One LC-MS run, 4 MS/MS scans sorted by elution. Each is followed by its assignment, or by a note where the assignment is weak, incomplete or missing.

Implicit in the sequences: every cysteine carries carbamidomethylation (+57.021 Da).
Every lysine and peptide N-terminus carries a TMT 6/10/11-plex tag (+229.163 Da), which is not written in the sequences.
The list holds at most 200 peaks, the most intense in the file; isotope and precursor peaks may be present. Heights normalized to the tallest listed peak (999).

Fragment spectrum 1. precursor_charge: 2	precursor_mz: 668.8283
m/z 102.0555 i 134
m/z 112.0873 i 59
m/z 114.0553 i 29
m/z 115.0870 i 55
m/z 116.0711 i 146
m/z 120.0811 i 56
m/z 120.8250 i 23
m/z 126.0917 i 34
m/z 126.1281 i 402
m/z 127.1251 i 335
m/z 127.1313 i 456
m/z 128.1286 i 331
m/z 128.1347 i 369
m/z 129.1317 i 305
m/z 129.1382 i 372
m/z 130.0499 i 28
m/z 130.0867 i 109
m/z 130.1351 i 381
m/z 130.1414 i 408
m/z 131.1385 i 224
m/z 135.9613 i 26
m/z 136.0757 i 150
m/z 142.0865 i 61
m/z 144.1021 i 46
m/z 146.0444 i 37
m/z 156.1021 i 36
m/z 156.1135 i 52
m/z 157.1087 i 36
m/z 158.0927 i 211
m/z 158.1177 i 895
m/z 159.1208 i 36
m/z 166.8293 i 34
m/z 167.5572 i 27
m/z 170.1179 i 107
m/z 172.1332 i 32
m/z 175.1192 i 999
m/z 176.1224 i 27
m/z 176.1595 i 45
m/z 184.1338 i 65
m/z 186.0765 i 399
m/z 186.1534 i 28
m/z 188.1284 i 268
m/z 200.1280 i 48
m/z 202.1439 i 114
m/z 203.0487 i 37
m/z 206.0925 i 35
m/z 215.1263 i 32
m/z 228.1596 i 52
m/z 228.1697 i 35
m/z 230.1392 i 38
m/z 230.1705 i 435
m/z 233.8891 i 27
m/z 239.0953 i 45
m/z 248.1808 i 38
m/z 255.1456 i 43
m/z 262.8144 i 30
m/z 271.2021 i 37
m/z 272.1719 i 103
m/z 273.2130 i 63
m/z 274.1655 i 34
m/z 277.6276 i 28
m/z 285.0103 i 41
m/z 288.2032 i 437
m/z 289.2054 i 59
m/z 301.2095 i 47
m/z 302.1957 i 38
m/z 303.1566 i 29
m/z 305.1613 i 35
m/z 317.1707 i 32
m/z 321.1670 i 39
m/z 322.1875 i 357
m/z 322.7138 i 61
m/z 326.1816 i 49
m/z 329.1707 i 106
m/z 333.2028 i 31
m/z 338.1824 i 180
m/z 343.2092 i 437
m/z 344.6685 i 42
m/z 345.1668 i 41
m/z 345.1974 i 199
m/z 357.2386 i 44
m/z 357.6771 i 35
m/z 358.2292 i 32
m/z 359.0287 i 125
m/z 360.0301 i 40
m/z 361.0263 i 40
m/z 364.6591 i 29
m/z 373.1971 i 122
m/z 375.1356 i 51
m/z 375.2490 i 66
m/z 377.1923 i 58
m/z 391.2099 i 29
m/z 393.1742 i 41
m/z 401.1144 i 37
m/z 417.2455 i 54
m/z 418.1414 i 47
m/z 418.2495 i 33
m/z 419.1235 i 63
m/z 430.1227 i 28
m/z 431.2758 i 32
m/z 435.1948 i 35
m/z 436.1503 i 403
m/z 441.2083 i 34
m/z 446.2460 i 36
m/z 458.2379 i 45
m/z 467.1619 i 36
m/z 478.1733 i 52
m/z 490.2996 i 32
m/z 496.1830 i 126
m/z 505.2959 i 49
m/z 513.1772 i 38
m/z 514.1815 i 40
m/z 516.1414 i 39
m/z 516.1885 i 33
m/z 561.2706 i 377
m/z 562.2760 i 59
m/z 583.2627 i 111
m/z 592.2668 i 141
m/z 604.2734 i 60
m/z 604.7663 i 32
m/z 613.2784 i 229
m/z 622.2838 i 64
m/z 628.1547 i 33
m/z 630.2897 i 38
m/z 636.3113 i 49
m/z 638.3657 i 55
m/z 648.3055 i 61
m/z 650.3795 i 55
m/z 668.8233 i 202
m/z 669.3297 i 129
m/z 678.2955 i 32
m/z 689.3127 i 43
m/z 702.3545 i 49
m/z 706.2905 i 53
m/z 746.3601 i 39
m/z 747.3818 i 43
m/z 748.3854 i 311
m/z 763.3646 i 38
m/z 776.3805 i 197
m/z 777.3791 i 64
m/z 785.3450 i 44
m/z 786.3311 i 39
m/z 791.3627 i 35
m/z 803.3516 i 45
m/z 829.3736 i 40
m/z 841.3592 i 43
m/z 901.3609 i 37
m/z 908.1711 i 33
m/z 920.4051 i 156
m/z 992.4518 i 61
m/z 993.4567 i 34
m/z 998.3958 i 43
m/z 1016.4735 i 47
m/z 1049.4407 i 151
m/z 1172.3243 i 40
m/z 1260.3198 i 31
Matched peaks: Imm-E at 102.0555; Imm-R-NH3 at 112.0873; reporter ion at 126.1281; reporter ion at 127.1251; reporter ion at 127.1313; reporter ion at 128.1286; reporter ion at 128.1347; reporter ion at 129.1317; reporter ion at 129.1382; reporter ion at 130.1351; reporter ion at 130.1414; reporter ion at 131.1385; y1-H2O at 157.1087; y1-NH3 at 158.0927; y1 at 175.1192; y1 isotope at 176.1224; cleaved tag at 230.1705; y2 at 288.2032; y2 isotope at 289.2054; b1 at 345.1974; y3 at 417.2455; y3 isotope at 418.2495; b2 at 446.2460; b3 at 561.2706; b3 isotope at 562.2760; b4-H2O at 630.2897; b4 at 648.3055; parent 2+ at 668.8233; parent 2+ isotope at 669.3297; a5 at 763.3646; y6 at 776.3805; y6 isotope at 777.3791; b5 at 791.3627; b6 at 920.4051; y8 at 992.4518; y8 isotope at 993.4567; b7 at 1049.4407
Peptide: DTDSE[+14.0157]EEIR, good, 85%; DTDSEE[+14.0157]EIR, speculative, 5%
Localization is not certain.
Molecular formula: C51[13C]4H90N13[15N]O24
Share of listed intensity explained: 47%
Order not fixed by the main ion series: none

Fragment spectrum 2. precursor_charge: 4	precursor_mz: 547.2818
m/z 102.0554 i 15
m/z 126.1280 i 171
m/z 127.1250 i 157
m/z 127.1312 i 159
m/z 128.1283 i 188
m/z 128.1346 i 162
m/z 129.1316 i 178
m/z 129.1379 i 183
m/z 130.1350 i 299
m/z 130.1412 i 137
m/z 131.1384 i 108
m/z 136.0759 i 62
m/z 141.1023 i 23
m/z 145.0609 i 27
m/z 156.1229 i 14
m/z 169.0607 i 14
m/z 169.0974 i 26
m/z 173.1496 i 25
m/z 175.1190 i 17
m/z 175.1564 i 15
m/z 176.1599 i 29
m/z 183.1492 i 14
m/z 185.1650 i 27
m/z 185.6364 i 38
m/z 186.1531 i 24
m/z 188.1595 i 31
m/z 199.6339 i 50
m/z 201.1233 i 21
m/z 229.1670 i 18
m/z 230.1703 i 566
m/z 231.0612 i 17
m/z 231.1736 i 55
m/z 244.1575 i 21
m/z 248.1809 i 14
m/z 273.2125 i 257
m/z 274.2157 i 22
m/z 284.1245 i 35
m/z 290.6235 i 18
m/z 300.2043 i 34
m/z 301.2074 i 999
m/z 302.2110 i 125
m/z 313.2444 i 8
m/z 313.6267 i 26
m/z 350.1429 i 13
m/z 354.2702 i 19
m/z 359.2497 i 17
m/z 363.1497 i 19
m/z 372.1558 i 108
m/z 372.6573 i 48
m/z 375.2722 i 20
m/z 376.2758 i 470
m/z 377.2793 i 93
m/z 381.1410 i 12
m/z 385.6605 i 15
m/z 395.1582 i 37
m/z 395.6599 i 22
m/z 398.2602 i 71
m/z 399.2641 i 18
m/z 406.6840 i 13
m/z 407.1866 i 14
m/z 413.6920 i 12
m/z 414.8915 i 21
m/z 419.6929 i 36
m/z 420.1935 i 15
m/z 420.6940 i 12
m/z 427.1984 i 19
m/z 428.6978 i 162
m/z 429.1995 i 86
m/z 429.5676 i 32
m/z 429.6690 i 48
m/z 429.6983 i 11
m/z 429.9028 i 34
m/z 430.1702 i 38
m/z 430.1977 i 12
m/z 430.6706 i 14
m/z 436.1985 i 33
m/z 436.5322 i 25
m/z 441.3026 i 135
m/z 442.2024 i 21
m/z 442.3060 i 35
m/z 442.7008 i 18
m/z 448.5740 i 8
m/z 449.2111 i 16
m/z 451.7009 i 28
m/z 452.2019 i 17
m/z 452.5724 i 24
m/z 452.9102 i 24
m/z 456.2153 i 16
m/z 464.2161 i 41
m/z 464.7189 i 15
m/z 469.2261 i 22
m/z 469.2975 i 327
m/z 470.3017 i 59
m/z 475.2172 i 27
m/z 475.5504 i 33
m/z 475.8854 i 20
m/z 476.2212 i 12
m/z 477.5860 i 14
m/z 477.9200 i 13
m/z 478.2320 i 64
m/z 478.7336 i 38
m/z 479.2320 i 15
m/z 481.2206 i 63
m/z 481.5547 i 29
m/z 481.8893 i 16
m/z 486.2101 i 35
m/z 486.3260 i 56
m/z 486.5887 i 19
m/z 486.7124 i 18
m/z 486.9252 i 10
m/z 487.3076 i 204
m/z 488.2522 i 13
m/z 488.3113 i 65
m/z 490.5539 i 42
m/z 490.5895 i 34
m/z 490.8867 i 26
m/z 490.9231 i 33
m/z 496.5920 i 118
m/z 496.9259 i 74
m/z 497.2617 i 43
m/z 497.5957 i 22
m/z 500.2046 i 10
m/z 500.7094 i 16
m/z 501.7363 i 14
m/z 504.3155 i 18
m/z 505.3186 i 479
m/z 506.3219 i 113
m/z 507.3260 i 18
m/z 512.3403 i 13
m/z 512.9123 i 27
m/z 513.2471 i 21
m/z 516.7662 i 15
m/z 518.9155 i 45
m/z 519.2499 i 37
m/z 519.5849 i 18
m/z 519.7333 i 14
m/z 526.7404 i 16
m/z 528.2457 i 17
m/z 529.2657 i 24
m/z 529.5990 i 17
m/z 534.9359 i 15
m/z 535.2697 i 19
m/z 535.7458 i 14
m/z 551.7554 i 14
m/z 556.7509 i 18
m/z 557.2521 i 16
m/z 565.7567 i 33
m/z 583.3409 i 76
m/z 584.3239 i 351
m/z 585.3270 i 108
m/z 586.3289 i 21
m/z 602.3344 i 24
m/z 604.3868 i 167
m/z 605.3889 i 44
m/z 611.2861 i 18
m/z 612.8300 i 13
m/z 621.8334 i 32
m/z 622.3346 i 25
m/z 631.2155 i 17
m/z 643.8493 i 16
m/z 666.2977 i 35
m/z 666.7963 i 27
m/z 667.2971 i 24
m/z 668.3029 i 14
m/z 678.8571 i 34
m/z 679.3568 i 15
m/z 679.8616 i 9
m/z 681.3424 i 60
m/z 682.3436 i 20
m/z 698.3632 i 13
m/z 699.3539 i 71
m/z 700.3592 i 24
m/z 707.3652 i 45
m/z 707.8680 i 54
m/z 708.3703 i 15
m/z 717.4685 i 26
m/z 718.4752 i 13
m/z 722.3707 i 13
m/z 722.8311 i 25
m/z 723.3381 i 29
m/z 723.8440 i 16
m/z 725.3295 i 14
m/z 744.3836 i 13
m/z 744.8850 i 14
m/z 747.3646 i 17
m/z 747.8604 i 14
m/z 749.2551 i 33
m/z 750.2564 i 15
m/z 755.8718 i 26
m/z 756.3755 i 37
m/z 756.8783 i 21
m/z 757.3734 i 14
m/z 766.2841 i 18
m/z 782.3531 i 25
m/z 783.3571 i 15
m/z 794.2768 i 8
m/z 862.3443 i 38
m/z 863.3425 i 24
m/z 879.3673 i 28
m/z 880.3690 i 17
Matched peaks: no ion series assigned
Peptide: no peptide assigned

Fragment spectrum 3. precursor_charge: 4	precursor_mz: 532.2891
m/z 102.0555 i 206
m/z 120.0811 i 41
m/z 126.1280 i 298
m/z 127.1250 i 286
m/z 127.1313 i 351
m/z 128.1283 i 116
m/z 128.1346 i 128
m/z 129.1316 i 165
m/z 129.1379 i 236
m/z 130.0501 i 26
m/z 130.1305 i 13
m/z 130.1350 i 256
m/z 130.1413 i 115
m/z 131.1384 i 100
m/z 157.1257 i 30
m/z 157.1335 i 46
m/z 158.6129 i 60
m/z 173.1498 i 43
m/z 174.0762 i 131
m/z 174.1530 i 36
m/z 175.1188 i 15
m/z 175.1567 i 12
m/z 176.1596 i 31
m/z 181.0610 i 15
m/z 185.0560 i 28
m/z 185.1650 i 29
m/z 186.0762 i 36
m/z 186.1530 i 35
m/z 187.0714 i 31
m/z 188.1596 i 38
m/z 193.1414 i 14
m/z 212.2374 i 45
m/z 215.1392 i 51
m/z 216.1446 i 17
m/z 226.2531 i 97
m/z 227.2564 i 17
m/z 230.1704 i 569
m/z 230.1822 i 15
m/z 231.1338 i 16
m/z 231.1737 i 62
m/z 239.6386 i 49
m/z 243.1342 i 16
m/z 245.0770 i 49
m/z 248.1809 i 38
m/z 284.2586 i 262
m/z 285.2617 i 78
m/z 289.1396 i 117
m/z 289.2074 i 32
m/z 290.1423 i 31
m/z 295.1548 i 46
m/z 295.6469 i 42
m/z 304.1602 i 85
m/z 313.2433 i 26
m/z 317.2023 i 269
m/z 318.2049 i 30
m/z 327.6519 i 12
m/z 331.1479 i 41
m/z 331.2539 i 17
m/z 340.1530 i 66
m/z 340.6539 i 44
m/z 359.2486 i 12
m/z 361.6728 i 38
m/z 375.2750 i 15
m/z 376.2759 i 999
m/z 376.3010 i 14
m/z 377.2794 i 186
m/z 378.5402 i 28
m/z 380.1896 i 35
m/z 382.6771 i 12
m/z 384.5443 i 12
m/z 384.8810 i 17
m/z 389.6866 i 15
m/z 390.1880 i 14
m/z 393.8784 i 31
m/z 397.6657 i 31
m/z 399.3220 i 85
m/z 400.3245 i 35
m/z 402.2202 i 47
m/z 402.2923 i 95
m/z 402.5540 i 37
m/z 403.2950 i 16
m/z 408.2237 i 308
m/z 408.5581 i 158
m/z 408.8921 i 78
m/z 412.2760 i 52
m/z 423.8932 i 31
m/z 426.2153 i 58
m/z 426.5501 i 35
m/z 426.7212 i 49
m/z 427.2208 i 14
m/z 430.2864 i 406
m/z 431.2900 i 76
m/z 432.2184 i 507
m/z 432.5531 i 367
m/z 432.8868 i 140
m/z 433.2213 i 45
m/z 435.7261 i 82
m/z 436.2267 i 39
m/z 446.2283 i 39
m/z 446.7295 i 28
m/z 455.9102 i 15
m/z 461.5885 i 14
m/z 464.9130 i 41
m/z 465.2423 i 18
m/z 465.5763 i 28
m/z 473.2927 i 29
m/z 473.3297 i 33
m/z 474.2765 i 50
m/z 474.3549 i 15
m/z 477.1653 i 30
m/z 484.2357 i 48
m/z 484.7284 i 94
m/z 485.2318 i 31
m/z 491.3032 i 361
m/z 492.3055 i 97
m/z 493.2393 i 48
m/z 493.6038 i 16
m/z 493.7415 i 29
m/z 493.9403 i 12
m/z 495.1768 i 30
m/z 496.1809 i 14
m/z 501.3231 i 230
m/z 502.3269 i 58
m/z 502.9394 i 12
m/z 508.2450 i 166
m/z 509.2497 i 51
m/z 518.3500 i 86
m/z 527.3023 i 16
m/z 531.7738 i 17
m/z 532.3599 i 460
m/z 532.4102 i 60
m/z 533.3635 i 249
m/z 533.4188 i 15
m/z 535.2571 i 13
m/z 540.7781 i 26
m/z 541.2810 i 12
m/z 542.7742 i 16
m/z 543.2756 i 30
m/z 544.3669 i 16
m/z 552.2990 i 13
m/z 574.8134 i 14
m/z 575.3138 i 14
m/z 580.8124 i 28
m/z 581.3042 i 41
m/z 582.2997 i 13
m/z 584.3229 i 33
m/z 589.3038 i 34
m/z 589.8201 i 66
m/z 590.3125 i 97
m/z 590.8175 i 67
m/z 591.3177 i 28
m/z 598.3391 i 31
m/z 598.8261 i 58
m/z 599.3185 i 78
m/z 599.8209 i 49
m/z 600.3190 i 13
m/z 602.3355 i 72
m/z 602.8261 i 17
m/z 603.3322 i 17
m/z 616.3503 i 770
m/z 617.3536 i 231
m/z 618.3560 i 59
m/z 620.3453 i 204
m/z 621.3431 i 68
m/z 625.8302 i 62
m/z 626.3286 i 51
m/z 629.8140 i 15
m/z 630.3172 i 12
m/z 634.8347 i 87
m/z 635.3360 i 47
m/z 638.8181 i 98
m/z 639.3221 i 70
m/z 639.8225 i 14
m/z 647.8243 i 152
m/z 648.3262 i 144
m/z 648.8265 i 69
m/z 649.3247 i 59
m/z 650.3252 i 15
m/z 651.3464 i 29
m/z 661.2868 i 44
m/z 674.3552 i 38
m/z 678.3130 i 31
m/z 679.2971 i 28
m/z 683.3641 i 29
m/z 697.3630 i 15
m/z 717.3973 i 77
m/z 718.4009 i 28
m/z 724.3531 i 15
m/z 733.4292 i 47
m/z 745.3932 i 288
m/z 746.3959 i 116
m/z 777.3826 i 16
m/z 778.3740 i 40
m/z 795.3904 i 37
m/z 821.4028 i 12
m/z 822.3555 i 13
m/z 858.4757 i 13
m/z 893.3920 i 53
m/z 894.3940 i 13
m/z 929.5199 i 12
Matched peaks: Imm-E at 102.0555; reporter ion at 126.1280; reporter ion at 127.1250; reporter ion at 127.1313; reporter ion at 128.1283; reporter ion at 128.1346; reporter ion at 129.1316; reporter ion at 129.1379; reporter ion at 130.1305; reporter ion at 130.1350; reporter ion at 130.1413; reporter ion at 131.1384; internal-AD at 187.0714; internal-EL-CO at 215.1392; internal-EL-CO isotope at 216.1446; cleaved tag at 230.1704; cleaved tag isotope at 231.1737; internal-EL at 243.1342; internal-DE at 245.0770; a1 at 289.2074; b1 at 317.2023; b1 isotope at 318.2049; y1-NH3 at 359.2486; y1 at 376.2759; y1 isotope at 377.2794; a2 at 402.2923; a2 isotope at 403.2950; b2-H2O at 412.2760; b2 at 430.2864; b2 isotope at 431.2900; y2-H2O at 473.2927; a3 at 473.3297; y2-NH3 at 474.2765; y6-H2O 2+ at 484.2357; y6-NH3 2+ at 484.7284; y6-NH3 2+ isotope at 485.2318; y2 at 491.3032; y2 isotope at 492.3055; y6 2+ at 493.2393; y6 2+ isotope at 493.7415; internal-D[+37.9469]VLE at 495.1768; internal-D[+37.9469]VLE isotope at 496.1809; b3 at 501.3231; b3 isotope at 502.3269; y7 2+ at 542.7742; y8-H2O 2+ at 590.3125; y8-H2O 2+ isotope at 590.8175; y8-H2O 2+ 2nd isotope at 591.3177; b4-H2O at 598.3391; y8 2+ at 599.3185; y8 2+ isotope at 599.8209; y8 2+ 2nd isotope at 600.3190; y3-H2O at 602.3355; b4 at 616.3503; b4 isotope at 617.3536; b4 2nd isotope at 618.3560; y3 at 620.3453; y3 isotope at 621.3431; y9-H2O 2+ at 625.8302; y9-H2O 2+ isotope at 626.3286; y9 2+ at 634.8347; y9 2+ isotope at 635.3360; a5 at 717.3973; a5 isotope at 718.4009; y4 at 733.4292; b5 at 745.3932; b5 isotope at 746.3959; b6 at 858.4757; b7 at 929.5199
Peptide: SLADELALVDVLEDK and a calcium ion in place of two protons (+37.947 Da), position not fixed by the fragments, good, 90%

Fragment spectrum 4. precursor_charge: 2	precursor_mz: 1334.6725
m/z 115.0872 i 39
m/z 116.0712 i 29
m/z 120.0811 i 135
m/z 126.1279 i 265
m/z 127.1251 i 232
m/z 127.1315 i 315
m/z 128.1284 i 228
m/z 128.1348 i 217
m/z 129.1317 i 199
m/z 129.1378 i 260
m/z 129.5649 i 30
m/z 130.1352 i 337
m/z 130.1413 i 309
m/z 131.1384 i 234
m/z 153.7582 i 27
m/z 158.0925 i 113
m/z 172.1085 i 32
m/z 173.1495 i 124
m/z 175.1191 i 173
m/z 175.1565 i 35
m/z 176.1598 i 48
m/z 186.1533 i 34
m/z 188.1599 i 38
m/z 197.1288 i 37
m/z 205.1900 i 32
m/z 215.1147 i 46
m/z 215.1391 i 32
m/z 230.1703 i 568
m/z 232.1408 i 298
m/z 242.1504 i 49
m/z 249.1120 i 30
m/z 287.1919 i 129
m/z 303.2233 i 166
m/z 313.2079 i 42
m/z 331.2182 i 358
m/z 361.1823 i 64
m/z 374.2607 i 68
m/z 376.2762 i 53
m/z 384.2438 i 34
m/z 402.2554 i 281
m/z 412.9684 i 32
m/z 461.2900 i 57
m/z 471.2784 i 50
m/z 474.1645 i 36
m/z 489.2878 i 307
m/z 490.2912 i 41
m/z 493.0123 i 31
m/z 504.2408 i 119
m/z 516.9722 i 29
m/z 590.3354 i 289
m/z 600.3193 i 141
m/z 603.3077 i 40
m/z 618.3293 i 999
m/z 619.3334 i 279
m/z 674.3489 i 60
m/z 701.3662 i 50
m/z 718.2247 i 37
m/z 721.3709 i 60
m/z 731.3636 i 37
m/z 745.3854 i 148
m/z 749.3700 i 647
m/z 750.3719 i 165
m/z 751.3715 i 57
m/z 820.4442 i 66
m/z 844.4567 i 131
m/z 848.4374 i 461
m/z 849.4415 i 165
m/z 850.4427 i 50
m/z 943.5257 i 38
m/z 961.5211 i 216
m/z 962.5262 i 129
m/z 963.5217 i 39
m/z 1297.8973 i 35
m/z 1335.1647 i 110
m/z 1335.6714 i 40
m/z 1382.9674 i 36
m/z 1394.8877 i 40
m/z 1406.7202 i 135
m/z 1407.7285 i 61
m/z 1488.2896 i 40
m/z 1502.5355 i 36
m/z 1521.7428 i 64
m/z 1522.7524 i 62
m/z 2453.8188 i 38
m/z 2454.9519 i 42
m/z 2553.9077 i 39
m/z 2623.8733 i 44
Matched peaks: Imm-F at 120.0811; reporter ion at 126.1279; reporter ion at 127.1251; reporter ion at 127.1315; reporter ion at 128.1284; reporter ion at 128.1348; reporter ion at 129.1317; reporter ion at 129.1378; reporter ion at 130.1352; reporter ion at 130.1413; reporter ion at 131.1384; y1-NH3 at 158.0925; y1 at 175.1191; internal-TI-H2O at 197.1288; y2-NH3 at 215.1147; internal-TI at 215.1391; cleaved tag at 230.1703; y2 at 232.1408; internal-VAA at 242.1504; a1 at 303.2233; b1 at 331.2182; y3 at 361.1823; a2 at 374.2607; b2-H2O at 384.2438; b2 at 402.2554; a3 at 461.2900; b3-H2O at 471.2784; b3 at 489.2878; b3 isotope at 490.2912; y4 at 504.2408; a4 at 590.3354; b4-H2O at 600.3193; y5 at 603.3077; b4 at 618.3293; b4 isotope at 619.3334; y6 at 674.3489; a5 at 721.3709; b5-H2O at 731.3636; y7 at 745.3854; b5 at 749.3700; b5 isotope at 750.3719; b5 2nd isotope at 751.3715; a6 at 820.4442; y8 at 844.4567; b6 at 848.4374; b6 isotope at 849.4415; b6 2nd isotope at 850.4427; b7 at 961.5211; b7 isotope at 962.5262; b7 2nd isotope at 963.5217; y13 at 1406.7202; y13 isotope at 1407.7285; y14 at 1521.7428; y14 isotope at 1522.7524
Peptide: TASEMVLADDNFSTIVAAVE[+14.0157]EGR, good, 85%
Molecular formula: C111[13C]4H187N28[15N]O41S
Share of listed intensity explained: 87%
Order not fixed by the main ion series: A8-D9, N11-I15

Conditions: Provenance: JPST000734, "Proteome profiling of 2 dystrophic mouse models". Taxon: Mus musculus. Proteins were proteolysed with trypsin. Spectra were acquired by HCD fragmentation; the instrument was Q Exactive.